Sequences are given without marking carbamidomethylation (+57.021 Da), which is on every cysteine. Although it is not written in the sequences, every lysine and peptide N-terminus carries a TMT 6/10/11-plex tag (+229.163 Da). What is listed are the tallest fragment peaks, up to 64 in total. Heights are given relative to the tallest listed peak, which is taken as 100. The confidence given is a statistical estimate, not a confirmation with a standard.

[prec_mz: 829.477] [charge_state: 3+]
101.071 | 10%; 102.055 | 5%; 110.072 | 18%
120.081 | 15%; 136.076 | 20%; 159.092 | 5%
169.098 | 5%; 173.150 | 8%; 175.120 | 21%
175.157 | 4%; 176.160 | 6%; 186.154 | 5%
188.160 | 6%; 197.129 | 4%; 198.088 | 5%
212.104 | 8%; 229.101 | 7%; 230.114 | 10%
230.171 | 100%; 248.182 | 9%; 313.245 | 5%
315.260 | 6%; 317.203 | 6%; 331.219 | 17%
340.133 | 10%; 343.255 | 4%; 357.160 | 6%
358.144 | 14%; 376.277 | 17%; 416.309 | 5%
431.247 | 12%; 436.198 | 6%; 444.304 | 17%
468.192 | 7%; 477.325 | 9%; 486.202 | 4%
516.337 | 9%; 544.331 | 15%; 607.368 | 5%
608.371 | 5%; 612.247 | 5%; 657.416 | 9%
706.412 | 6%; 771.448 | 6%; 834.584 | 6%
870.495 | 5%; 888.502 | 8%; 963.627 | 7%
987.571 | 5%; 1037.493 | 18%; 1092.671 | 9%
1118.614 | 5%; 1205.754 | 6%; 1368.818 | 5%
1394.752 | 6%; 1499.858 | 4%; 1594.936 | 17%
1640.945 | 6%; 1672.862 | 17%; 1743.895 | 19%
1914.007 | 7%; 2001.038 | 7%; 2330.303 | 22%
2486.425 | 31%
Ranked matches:
1) SNLISGSVMYIEEKTK (99%)
PTMs: only the fixed ones
Molecular formula: C102[13C]12H191N22[15N]3O33S
Theoretical neutral mass: 2485.4070 Da
Intensity explained: 44%
Precursor neutral mass: 2485.409 Da
Annotation: 230.171: cleaved tag, 2486.425: parent, 136.076: imm Y, 376.277: y1, 544.331: b3, 431.247: b2, 657.416: b4, 1092.671: y5, 477.325: y2, 516.337: a3, 888.502: b7, 963.627: y4, 1394.752: b11, 317.203: b1, 834.584: y3, 1205.754: y6, 1118.614: b9, 870.495: b7-18, 987.571: b8, 1368.818: y7, 102.055: imm E, 1499.858: y8

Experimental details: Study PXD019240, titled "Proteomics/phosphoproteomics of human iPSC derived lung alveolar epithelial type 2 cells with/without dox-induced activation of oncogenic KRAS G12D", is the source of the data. The sample was taken from Homo sapiens. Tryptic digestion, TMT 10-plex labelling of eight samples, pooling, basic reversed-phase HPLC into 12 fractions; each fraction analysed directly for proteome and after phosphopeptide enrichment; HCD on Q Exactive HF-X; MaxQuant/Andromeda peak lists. Conditions of this sample: strain: iPSC line with NKX2-1 GFP and SFTPC tdTomato reporters; material: iPSC-derived alveolar epithelial type 2 cells; genotype: doxycycline-inducible KRAS G12D in AAVS1; extract: whole proteome; tmt mix: doxycycline vs vehicle. Digest: trypsin. Acquisition instrument: Q Exactive HF-X. The peak lists were processed by MaxQuant, which moves fragments of known charge to their 1+ m/z.